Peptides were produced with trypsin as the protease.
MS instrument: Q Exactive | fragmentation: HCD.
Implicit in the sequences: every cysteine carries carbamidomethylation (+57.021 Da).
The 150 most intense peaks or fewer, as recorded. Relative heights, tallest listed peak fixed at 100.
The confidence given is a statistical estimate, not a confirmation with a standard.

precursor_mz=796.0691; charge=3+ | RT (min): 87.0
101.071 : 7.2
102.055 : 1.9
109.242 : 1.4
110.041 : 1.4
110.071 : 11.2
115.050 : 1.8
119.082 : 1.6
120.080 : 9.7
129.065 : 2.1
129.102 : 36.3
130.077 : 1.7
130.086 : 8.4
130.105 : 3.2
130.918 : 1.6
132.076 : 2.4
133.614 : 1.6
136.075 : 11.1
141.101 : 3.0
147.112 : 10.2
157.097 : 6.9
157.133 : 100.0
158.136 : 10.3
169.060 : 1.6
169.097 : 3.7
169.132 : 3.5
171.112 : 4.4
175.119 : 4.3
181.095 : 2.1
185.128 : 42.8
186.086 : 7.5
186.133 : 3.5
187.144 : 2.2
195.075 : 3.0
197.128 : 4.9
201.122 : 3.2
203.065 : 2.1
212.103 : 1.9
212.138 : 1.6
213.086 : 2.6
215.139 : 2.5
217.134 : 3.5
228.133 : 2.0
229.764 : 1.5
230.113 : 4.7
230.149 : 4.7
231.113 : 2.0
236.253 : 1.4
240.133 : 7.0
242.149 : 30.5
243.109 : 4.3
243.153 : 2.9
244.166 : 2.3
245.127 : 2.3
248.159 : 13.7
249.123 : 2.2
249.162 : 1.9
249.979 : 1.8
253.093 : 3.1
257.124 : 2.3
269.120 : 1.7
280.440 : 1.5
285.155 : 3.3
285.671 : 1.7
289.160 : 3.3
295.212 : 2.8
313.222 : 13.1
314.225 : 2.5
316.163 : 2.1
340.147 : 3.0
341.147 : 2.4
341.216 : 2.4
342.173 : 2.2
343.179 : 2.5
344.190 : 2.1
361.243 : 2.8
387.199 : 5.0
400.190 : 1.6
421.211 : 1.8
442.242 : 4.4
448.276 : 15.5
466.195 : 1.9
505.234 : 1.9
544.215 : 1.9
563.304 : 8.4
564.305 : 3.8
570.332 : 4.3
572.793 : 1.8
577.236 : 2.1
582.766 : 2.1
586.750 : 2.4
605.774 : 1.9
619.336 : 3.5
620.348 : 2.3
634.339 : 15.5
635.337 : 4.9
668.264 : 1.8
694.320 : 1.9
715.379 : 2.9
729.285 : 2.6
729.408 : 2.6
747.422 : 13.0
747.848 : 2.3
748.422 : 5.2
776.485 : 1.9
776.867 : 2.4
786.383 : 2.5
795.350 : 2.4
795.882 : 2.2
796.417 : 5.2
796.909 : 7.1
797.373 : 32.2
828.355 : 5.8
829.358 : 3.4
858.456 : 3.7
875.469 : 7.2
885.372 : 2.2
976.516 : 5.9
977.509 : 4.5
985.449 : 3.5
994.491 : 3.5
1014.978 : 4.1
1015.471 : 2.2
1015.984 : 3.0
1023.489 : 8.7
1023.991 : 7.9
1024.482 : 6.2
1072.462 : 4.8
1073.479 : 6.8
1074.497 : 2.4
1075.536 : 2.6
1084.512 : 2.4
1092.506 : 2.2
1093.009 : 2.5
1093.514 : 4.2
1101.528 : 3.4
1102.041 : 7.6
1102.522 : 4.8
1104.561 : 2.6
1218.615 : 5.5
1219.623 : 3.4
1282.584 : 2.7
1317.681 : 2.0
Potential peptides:
1. AIGVGQYQHDVNQTQLADSLTK	firm, 99%
Molecular formula: C102H164N30O36; Theoretical neutral mass: 2385.1925 Da; Mass error: -2.9 ppm; Matched intensity: 64%; Backbone bonds with an ion: 14 of 21; Stretches of unproven order: A1-I2, G5-D10, N12-Q13
Matched peaks:
- 147.112: y1
- 248.159: y2
- 361.243: y3
- 448.276: y4
- 563.304: y5
- 634.339: y6
- 747.422: y7
- 875.469: y8
- 976.516: y9
- 1218.615: y11
- 1317.681: y12
- 1023.489: y18++
- 1101.528: y20++
- 185.128: b2
- 242.149: b3
- 341.216: b4
- 129.102: y1-H2O
- 130.086: y1-NH3
- 230.149: y2-H2O
- 729.408: y7-H2O
- 858.456: y8-NH3
- 776.867: y14-NH3++
- 1014.978: y18-NH3++
- 747.848: b14-NH3++
- 157.133: a2
- 313.222: a4
- 157.097: GV internal
- 171.112: IG internal
- 186.086: GQ internal
- 187.144: LT-CO internal
- 197.128: LT-H2O internal
- 201.122: SL internal
- 203.065: DS internal
- 212.103: QT-H2O internal
- 215.139: LT internal
- 230.113: QT internal
- 243.109: NQ internal
- 253.093: HD internal
- 285.155: VGQ internal
- 342.173: VNQ internal
- 544.215: YQHD internal
- 101.071: imm Q
- 110.071: imm H
- 136.075: imm Y
- 130.105: y1-H2O isotope
- 158.136: a2 isotope
- 186.133: b2 isotope
- 243.153: b3 isotope
- 249.162: y2 isotope
- 314.225: a4 isotope
- 564.305: y5 isotope
- 635.337: y6 isotope
- 748.422: y7 isotope
- 1023.991: y18++ isotope
- 1219.623: y11 isotope